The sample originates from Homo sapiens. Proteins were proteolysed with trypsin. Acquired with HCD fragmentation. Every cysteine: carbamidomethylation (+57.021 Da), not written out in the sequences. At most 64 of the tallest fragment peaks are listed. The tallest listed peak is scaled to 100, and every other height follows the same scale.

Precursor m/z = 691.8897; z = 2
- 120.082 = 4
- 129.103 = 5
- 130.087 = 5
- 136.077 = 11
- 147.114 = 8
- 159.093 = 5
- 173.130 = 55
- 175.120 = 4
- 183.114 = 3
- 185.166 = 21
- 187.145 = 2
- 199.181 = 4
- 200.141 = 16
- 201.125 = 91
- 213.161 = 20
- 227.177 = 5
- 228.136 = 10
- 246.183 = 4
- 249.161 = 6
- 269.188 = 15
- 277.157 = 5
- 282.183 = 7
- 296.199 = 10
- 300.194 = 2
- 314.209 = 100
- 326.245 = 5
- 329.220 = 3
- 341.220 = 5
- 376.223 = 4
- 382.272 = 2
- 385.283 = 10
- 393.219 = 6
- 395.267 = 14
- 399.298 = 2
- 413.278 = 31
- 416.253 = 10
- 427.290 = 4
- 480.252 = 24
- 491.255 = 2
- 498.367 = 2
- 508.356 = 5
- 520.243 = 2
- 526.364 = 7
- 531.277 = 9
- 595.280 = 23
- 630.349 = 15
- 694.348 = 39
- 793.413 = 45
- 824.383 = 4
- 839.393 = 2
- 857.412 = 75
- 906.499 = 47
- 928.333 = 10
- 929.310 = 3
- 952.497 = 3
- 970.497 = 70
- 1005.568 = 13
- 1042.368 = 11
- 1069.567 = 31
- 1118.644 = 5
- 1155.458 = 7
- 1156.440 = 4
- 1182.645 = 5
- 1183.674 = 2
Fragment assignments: 129.10 [y1-H2O], 130.09 [y1-NH3], 136.08 [immonium Y], 147.11 [y1], 173.13 [a2], 183.11 [b2-H2O], 185.17 [int LV-CO], 199.18 [int LL-CO], 201.13 [b2], 213.16 [int LV], 227.18 [int LL], 246.18 [y2], 249.16 [int LY-CO], 277.16 [int LY], 296.20 [b3-H2O], 314.21 [b3], 326.25 [int LLV], 329.22 [y3-CH4SO], 376.22 [int VLY], 385.28 [a4], 393.22 [y3], 395.27 [b4-H2O], 413.28 [b4], 416.25 [y4-CH4SO], 480.25 [y4], 491.26 [int LYVD], 498.37 [a5], 508.36 [b5-H2O], 526.36 [b5], 531.28 [y5-CH4SO], 595.28 [y5], 630.35 [y6-CH4SO], 694.35 [y6], 793.41 [y7-CH4SO], 857.41 [y7], 906.50 [y8-CH4SO], 970.50 [y8], 1005.57 [y9-CH4SO], 1069.57 [y9], 1182.65 [y10]
Matches:
#1 SLLVLYVDSM[Oxidation]VK (prob. 0.99)
Mass error: +8.8 ppm
Intensity explained: 86%
Backbone bonds with an ion: 10 of 11
Protein match: Ran-binding protein 6 (RANBP6, O60518)
Residues: 484-495
Organism: Homo sapiens
Measured neutral mass: 1381.765 Da
Residues whose order the peaks leave open: S1-L2